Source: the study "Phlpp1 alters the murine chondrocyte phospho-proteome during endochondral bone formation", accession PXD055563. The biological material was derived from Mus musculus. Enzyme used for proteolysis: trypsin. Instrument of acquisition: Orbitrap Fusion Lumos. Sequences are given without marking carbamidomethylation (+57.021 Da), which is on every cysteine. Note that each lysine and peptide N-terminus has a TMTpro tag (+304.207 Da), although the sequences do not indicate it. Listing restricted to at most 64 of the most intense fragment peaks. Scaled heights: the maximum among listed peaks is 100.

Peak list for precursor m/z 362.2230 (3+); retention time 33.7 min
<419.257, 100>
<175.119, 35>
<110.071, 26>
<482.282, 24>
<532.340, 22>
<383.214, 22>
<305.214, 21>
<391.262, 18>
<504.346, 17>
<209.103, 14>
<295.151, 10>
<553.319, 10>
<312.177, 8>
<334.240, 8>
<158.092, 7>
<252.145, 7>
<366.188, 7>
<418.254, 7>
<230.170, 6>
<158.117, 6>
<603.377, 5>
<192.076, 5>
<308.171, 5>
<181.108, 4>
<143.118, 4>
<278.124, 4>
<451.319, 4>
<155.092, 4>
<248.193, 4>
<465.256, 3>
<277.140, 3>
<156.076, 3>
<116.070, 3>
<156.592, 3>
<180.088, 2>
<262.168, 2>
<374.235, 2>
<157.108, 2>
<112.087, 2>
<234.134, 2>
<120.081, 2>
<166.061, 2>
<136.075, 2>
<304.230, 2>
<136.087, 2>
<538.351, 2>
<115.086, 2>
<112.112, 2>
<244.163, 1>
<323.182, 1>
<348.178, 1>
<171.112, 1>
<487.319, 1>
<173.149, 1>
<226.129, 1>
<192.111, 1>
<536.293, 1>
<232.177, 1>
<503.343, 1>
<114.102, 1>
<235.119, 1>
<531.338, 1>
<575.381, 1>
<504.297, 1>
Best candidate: NIAVAHR - 99%
Modified residues: only the fixed ones; Monoisotopic mass: 1083.6474 Da; Backbone bonds with an ion: 6 of 6; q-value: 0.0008; Source protein: MKI67 FHA domain-interacting nucleolar phosphoprotein (Nifk, Q91VE6); Position in protein: 197-203; Protein's organism: Mus musculus; Neutral mass: 1083.647 Da; Stretches of unproven order: none
Peaks accounted for: 419.26 -> b1 | 175.12 -> y1 | 110.07 -> immonium H | 482.28 -> y4 | 532.34 -> b2 | 383.21 -> y3 | 305.21 -> cleaved tag | 391.26 -> a1 | 504.35 -> a2 | 209.10 -> int AH | 295.15 -> y2-NH3 | 553.32 -> y5 | 312.18 -> y2 | 158.09 -> y1-NH3 | 366.19 -> y3-NH3 | 603.38 -> b3 | 308.17 -> int VAH | 181.11 -> int AH-CO | 143.12 -> int AV-CO | 465.26 -> y4-NH3 | 156.59 -> y2++ | 157.11 -> y1-H2O | 112.09 -> immonium R-NH3 | 171.11 -> int AV | 192.11 -> y3++ | 536.29 -> y5-NH3 | 575.38 -> a3